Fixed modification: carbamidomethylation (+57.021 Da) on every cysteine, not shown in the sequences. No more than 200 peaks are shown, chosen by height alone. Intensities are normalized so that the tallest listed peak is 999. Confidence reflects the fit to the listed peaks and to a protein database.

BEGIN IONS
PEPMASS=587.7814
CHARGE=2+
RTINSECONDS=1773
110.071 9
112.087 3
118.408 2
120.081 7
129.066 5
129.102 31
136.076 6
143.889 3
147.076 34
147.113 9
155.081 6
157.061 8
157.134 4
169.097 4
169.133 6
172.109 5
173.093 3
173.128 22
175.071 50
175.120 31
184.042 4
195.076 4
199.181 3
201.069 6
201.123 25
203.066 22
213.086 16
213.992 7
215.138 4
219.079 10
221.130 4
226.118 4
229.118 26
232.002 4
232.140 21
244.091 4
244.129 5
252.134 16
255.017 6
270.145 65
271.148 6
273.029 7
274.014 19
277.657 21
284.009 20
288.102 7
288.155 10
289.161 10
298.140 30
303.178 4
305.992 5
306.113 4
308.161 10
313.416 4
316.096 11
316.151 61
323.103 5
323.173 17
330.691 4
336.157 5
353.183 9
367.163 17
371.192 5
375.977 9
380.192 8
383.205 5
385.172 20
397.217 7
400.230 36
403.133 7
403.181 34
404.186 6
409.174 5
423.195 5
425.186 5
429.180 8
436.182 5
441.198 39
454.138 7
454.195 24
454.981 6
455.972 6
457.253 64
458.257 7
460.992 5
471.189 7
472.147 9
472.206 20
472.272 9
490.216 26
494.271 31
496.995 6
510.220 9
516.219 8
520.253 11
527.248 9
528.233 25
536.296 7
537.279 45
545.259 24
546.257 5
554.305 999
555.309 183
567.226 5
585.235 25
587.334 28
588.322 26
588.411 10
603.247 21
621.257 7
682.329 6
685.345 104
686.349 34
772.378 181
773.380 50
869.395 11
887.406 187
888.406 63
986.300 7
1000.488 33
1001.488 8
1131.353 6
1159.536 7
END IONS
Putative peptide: SSLDSMPGPAGR [99%]
Mods: none; Monoisotopic mass: 1173.5448 Da; Error: +2.9 ppm; Share of listed intensity explained: 79%; Protein match: DDB1- and CUL4-associated factor 12-like protein 2 (DCAF12L2, Q5VW00); Organism: Homo sapiens; Order not shown by the fragments: none
Peaks accounted for:
mz,ion
175.12,y1
232.14,y2
303.18,y3
400.23,y4
457.25,y5
554.31,y6
277.66,y6^2
685.35,y7
772.38,y8
887.41,y9
1000.49,y10
175.07,b2
288.16,b3
403.18,b4
490.22,b5
621.26,b6
383.21,y4-17
537.28,y6-17
869.40,y9-18
157.06,b2-18
270.15,b3-18
385.17,b4-18
472.21,b5-18
603.25,b6-18
147.08,a2
129.07,int(AG)
155.08,int(PG)
169.10,int(PA)
173.13,int(SL-28)
201.07,int(SM-18)
201.12,int(SL)
203.07,int(DS)
219.08,int(SM)
226.12,int(GPA)
229.12,int(LD)
252.13,int(PGP)
298.14,int(SLD-18)
316.15,int(SLD)
323.17,int(PGPA)
380.19,int(PGPAG)
112.09,imm R-17
271.15,b3-18 13C
404.19,b4 13C
458.26,y5 13C
555.31,y6 13C
686.35,y7 13C
773.38,y8 13C
888.41,y9 13C
1001.49,y10 13C

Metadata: Taxon: Homo sapiens. The fragments were produced by HCD.